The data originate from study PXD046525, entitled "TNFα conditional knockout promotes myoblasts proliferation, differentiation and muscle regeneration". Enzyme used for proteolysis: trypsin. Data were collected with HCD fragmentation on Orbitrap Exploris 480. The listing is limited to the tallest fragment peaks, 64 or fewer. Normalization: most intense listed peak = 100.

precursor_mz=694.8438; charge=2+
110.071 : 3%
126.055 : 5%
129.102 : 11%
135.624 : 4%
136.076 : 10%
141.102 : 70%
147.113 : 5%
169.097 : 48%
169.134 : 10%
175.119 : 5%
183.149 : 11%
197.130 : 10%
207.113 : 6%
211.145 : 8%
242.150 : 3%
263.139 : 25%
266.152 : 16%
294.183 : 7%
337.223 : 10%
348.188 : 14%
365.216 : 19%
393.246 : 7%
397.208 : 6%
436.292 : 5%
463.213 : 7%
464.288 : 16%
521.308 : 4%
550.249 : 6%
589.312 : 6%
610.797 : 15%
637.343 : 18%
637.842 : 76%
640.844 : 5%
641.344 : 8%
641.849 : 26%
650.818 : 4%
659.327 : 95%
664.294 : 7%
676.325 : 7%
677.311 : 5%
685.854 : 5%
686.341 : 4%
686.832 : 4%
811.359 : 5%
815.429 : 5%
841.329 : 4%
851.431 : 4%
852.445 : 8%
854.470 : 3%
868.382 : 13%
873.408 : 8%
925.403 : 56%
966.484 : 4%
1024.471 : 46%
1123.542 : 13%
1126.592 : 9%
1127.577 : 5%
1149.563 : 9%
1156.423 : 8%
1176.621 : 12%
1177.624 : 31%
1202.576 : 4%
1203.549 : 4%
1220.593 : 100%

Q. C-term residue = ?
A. It is lysine (K).

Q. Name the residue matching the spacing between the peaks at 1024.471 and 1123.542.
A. The spacing of 99.071 matches valine (V), whose residue mass is 99.068.

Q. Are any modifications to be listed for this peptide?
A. Yes, as follows: deamidation on N11.

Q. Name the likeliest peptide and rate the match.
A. APPVVGGFNSN[Deamidated]GGSK
Conf.: 99%

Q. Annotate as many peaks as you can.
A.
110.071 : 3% ?
126.055 : 5% ?
129.102 : 11% y1-H2O
135.624 : 4% ?
136.076 : 10% ?
141.102 : 70% a2
147.113 : 5% y1
169.097 : 48% b2
169.134 : 10% internal-PV-CO
175.119 : 5% ?
183.149 : 11% ?
197.130 : 10% internal-PV
207.113 : 6% ?
211.145 : 8% ?
242.150 : 3% ?
263.139 : 25% ?
266.152 : 16% b3
294.183 : 7% internal-PPV
337.223 : 10% a4
348.188 : 14% y4
365.216 : 19% b4
393.246 : 7% ?
397.208 : 6% ?
436.292 : 5% a5
463.213 : 7% y5
464.288 : 16% b5
521.308 : 4% b6
550.249 : 6% y6
589.312 : 6% ?
610.797 : 15% y13^2
637.343 : 18% ?
637.842 : 76% ?
640.844 : 5% ?
641.344 : 8% ?
641.849 : 26% ?
650.818 : 4% y14-NH3^2
659.327 : 95% y14^2
664.294 : 7% y7
676.325 : 7% ?
677.311 : 5% ?
685.854 : 5% ?
686.341 : 4% ?
686.832 : 4% ?
811.359 : 5% y8
815.429 : 5% ?
841.329 : 4% ?
851.431 : 4% ?
852.445 : 8% ?
854.470 : 3% ?
868.382 : 13% y9
873.408 : 8% ?
925.403 : 56% y10
966.484 : 4% ?
1024.471 : 46% y11
1123.542 : 13% y12
1126.592 : 9% ?
1127.577 : 5% ?
1149.563 : 9% ?
1156.423 : 8% ?
1176.621 : 12% ?
1177.624 : 31% ?
1202.576 : 4% y13-H2O
1203.549 : 4% ?
1220.593 : 100% y13

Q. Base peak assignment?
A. Ion y13 is the peak at m/z 1220.593: the last 13 residues (PVVGGFNSNGGSK), charge 1+.

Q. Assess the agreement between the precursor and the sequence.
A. Calc. m/z 694.8439, error -0.1 ppm.